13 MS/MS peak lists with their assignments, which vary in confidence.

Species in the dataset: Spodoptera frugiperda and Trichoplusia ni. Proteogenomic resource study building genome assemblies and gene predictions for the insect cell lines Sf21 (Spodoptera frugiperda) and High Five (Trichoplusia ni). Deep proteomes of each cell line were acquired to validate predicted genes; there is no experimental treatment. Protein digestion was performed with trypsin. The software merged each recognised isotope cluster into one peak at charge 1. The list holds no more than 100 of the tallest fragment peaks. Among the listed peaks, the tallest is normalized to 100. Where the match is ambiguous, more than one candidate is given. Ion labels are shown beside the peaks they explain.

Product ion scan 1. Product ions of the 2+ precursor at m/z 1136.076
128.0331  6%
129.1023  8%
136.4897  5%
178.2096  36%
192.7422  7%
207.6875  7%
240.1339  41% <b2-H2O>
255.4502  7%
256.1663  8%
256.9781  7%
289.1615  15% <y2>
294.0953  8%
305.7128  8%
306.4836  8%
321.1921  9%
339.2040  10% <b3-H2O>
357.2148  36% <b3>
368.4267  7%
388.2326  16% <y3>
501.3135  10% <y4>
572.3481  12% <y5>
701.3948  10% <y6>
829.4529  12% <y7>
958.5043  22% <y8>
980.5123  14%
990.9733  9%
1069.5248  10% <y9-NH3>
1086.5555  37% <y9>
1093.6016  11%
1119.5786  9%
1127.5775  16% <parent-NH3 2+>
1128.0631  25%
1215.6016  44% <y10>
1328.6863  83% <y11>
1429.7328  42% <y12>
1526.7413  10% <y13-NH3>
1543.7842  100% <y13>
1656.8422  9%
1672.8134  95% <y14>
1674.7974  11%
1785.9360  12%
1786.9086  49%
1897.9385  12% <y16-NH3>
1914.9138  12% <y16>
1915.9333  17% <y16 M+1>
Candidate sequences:
* EKVELENTLEQEQEALVNR 99%
Modified residues: none
Elemental formula: C95H159N27O37
Intensity explained: 70%
Bond coverage: 14 of 18
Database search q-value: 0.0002

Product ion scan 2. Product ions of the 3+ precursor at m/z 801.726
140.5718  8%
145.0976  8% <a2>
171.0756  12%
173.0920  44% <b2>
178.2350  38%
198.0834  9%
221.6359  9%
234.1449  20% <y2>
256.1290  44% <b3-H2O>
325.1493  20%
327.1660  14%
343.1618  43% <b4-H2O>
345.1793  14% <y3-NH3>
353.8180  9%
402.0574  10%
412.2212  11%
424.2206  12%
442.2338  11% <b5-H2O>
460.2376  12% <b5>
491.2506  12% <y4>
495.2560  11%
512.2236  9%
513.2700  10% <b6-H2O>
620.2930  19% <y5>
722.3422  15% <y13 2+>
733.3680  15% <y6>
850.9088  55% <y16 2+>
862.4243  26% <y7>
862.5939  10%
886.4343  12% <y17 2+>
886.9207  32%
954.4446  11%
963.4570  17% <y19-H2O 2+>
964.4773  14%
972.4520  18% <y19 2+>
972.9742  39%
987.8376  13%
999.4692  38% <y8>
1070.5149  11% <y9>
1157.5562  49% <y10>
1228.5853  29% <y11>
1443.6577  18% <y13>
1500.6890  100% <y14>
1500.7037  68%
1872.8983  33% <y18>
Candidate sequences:
* ATTSVATATVGSQASAHEIEEQSK 99%
Modified residues: none
Elemental formula: C98H163N29O41
Intensity explained: 65%
Bond coverage: 16 of 23
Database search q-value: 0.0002
Taxon: Trichoplusia ni

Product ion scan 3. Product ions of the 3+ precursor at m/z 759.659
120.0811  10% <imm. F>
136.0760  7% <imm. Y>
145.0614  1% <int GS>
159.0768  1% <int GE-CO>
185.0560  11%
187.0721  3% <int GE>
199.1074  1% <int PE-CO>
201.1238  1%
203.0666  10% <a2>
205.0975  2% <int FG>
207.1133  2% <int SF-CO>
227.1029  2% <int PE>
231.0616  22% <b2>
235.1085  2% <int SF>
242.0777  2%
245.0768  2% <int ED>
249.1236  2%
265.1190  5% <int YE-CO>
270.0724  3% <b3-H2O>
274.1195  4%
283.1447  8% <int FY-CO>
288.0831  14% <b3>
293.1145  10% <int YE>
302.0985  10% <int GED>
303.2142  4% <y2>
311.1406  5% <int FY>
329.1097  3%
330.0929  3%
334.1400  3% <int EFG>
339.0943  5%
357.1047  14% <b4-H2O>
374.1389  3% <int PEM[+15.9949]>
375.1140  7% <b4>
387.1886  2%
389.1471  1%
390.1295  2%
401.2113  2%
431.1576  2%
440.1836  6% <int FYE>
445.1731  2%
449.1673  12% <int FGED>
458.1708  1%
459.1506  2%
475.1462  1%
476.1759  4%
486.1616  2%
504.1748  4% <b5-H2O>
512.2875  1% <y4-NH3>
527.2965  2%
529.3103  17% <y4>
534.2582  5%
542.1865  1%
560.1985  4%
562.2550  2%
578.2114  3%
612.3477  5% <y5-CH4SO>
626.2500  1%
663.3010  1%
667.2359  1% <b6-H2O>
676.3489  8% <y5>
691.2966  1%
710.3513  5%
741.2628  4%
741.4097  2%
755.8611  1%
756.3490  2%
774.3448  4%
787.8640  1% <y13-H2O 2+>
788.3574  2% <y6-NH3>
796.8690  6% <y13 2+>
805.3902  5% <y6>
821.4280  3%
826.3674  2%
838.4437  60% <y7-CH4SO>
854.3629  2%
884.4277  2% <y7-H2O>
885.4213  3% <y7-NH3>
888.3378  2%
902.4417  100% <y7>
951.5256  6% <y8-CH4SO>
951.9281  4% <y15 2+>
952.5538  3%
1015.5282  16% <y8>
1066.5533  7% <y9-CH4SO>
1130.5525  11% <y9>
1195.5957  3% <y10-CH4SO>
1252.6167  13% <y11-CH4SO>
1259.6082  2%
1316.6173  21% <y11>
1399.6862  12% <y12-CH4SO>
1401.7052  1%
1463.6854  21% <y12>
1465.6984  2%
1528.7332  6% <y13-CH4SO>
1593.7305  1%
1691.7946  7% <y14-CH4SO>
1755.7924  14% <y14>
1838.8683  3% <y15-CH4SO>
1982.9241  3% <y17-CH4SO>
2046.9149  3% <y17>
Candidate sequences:
* DDGSFYEFGEDIPEM[+15.9949]PERK 99%
Modified residues: oxidation on M15
Elemental formula: C99H141N23O37S
Intensity explained: 83%
Bond coverage: 14 of 18
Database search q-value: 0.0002
Taxon: Trichoplusia ni

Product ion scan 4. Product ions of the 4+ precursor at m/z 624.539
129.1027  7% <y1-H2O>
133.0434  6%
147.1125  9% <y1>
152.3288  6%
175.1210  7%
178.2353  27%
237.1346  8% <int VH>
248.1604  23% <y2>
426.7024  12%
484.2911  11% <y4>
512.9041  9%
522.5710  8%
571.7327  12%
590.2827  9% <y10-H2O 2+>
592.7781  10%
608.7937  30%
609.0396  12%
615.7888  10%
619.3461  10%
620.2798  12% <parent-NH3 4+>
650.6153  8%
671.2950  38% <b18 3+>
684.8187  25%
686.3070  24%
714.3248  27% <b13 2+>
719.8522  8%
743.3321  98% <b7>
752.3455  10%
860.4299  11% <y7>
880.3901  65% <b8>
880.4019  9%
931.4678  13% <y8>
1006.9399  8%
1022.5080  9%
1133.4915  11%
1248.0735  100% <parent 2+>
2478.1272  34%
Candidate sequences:
* ERDEAAAHLASM[+15.9949]EHAFNDVHTK 90%
Modified residues: oxidation on M12
Elemental formula: C104H159N33O37S
Intensity explained: 59%
Bond coverage: 8 of 21
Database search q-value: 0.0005

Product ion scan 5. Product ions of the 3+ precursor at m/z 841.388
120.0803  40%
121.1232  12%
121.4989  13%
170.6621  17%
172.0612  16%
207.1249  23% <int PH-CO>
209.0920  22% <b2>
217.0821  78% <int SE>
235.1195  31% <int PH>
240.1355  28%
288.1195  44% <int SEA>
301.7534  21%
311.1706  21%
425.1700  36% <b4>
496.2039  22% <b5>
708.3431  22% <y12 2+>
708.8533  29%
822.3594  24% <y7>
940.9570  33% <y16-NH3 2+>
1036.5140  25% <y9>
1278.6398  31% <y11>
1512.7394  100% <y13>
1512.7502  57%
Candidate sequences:
* [-17.0265]-QPSEAEQWAPHLETLTNAEMEK 90%
Modified residues: cyclisation to pyroglutamate on the N-terminus
Elemental formula: C109H164N28O39S
Intensity explained: 66%
Bond coverage: 8 of 21
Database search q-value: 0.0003

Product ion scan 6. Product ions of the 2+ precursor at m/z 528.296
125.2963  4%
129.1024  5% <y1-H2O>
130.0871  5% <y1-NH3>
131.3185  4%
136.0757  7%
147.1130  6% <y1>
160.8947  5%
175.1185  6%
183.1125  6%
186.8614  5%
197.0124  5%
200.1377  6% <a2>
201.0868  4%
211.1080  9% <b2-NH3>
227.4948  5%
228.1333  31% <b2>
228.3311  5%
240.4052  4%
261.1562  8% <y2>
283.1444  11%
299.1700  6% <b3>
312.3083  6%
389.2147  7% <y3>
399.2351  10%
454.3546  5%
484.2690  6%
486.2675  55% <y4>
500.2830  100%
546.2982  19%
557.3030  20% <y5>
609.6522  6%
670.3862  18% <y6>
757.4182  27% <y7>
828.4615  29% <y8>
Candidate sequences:
* LNASLAPQNK 99%
Modified residues: none
Elemental formula: C45H78N14O15
Intensity explained: 51%
Bond coverage: 8 of 9
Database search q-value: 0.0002
Taxon: Trichoplusia ni

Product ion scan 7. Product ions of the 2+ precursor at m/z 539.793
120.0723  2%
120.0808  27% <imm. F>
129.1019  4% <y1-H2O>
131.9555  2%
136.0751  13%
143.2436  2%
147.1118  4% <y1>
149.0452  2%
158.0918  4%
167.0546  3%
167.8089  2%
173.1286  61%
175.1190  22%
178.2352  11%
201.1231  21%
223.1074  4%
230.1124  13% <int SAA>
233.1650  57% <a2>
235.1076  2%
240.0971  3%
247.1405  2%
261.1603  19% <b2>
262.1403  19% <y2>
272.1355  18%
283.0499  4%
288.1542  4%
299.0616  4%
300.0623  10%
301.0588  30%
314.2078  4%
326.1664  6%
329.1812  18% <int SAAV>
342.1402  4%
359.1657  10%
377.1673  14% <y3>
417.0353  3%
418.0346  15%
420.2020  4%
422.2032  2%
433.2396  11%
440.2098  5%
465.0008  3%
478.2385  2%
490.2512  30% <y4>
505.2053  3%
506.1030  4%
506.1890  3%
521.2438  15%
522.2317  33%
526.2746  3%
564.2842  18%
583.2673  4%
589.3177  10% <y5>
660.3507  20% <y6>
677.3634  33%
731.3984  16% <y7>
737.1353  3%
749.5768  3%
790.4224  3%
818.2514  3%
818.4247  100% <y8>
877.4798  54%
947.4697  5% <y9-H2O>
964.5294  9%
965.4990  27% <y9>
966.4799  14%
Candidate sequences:
* IFSAAVIDDK 99%
Modified residues: none
Elemental formula: C49H79N11O16
Intensity explained: 43%
Bond coverage: 9 of 9
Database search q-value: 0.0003
Taxon: Trichoplusia ni

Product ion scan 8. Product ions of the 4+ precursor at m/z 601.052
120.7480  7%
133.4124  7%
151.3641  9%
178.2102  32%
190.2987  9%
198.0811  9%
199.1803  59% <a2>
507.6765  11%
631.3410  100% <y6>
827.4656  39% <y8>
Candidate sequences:
* IINNSDNSDKDKETPVPANTTK 60%
* something unlisted 40%

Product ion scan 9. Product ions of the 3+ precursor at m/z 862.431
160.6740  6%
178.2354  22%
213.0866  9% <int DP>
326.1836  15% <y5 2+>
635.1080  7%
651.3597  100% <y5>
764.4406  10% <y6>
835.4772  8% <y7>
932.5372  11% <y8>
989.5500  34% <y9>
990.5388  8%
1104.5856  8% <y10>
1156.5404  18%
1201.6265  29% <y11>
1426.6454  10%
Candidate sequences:
* LDPDFLVHFGNEPDGPALPHEIR 90%
Modified residues: none
Elemental formula: C118H173N31O35
Intensity explained: 76%
Bond coverage: 7 of 22
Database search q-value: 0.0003
Taxon: Trichoplusia ni

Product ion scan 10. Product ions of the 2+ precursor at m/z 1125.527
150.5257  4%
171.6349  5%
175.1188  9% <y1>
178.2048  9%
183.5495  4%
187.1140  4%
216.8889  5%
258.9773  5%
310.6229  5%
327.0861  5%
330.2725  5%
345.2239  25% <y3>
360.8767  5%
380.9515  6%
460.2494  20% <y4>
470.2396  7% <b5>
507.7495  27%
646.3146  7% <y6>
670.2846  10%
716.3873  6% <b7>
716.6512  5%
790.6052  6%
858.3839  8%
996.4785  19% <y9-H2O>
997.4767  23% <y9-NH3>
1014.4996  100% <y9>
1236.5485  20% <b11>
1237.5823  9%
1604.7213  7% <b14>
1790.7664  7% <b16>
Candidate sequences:
* GPPFAFVEFEDPRDADDAVR 90%
Modified residues: none
Elemental formula: C101H144N26O33
Intensity explained: 66%
Bond coverage: 7 of 19
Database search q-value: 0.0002

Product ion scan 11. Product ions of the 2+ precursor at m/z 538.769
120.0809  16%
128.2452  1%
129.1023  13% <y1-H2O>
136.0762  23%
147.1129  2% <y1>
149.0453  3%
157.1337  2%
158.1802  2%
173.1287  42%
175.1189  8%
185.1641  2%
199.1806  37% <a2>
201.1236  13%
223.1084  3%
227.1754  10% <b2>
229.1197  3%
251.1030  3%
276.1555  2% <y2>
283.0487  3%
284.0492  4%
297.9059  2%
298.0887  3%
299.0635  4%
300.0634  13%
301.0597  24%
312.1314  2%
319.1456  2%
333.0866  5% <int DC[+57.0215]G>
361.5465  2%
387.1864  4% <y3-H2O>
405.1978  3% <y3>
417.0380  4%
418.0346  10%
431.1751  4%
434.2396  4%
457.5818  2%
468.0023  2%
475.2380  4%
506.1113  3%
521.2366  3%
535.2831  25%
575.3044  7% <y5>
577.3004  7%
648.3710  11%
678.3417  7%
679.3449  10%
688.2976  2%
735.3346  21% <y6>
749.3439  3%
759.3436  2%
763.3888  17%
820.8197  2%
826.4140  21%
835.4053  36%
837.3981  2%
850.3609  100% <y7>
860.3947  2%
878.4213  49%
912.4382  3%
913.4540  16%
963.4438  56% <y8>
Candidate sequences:
* ILDC[+57.0215]GLEEK 99%
Modified residues: carbamidomethylation on C4
Elemental formula: C45H77N11O17S
Intensity explained: 37%
Bond coverage: 7 of 8
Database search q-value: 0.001

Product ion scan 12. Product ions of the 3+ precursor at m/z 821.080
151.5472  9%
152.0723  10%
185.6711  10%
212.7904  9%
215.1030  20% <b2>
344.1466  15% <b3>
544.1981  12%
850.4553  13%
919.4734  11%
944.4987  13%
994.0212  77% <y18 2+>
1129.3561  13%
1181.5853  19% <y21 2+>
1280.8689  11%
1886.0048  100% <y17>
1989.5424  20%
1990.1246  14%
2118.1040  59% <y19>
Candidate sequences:
* VDEMTGELEILREEVANLSSAR 90%
Modified residues: none
Elemental formula: C102H173N29O39S
Intensity explained: 67%
Bond coverage: 5 of 21
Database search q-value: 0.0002
Taxon: Trichoplusia ni

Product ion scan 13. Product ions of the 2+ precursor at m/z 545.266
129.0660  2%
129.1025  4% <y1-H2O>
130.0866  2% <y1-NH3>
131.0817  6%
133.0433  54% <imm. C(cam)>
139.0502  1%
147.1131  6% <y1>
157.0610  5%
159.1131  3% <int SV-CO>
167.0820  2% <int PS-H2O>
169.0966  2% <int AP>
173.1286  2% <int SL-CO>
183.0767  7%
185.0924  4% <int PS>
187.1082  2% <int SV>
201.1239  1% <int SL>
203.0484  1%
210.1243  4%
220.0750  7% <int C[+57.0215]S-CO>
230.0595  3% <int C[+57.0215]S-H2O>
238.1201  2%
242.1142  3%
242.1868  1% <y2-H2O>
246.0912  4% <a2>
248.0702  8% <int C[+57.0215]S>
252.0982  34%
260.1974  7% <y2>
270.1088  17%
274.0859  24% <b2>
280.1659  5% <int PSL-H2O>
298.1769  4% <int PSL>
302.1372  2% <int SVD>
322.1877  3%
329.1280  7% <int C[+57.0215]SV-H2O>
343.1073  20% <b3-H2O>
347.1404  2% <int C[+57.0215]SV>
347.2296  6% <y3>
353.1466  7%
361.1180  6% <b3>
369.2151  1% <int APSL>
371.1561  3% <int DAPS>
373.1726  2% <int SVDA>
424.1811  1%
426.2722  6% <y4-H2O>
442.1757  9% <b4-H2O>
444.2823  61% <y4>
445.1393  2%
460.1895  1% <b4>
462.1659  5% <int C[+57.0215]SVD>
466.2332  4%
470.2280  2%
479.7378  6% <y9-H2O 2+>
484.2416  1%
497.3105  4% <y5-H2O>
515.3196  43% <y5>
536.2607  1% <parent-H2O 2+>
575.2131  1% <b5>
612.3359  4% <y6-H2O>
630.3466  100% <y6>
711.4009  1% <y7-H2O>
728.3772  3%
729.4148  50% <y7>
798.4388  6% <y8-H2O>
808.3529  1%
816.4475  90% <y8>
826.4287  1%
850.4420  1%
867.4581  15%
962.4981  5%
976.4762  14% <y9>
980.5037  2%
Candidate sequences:
* [+42.0106]-AC[+57.0215]SVDAPSLK 99%
Modified residues: acetylation on the N-terminus and carbamidomethylation on C2
Elemental formula: C45H76N12O17S
Intensity explained: 82%
Bond coverage: 9 of 9
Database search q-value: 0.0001